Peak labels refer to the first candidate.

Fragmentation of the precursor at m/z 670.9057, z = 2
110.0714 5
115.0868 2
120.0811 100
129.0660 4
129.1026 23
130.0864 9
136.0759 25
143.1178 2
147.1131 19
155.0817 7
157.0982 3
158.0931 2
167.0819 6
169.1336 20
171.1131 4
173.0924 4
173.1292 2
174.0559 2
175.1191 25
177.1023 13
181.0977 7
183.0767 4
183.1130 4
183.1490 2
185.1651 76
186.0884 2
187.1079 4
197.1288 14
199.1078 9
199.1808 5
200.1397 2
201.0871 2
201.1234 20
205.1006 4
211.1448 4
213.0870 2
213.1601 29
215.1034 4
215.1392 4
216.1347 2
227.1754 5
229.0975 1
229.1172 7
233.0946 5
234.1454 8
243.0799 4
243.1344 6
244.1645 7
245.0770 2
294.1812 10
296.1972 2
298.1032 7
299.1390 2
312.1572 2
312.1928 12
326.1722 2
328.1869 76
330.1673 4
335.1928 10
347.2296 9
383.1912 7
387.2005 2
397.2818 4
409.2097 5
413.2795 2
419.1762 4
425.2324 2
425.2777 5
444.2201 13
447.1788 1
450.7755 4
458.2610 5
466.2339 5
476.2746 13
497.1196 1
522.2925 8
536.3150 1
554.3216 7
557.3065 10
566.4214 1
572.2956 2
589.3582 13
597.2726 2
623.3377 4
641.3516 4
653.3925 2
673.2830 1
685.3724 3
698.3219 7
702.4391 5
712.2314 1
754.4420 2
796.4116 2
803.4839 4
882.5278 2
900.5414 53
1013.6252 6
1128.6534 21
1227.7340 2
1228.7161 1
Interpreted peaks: 147.1131 y1+ | 347.2296 y3+ | 476.2746 y4+ | 589.3582 y5+ | 702.4391 y6+ | 803.4839 y7+ | 900.5414 y8+ | 450.7755 y8++ | 1013.6252 y9+ | 1128.6534 y10+ | 213.1601 b2+ | 328.1869 b3+ | 129.1026 y1-H2O+ | 130.0864 y1-NH3+ | 458.2610 y4-H2O+ | 882.5278 y8-H2O+ | 185.1651 a2+ | 294.1812 internal LPT-H2O | 312.1572 internal IES-H2O | 312.1928 internal LPT | 326.1722 internal DLP | 330.1673 internal IES | 425.2777 internal LPTI | 554.3216 internal PTIIE | 641.3516 internal PTIIES
Plausible peptides:
  IVDLPTIIESLK (0.98)
Mods: none | Precursor error: +0.4 ppm | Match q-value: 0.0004

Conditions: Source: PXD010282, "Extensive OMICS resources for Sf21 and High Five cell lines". The study covers Spodoptera frugiperda and Trichoplusia ni. Experimental condition: strain: Sf21; material: cells; extract: tryptic peptides, high pH reversed-phase prefractionated; method: MaxQuant Andromeda peak list, HCD FTMS. The digesting enzyme was trypsin. Fragment m/z values are singly charged equivalents where a charge could be assigned, and as recorded otherwise.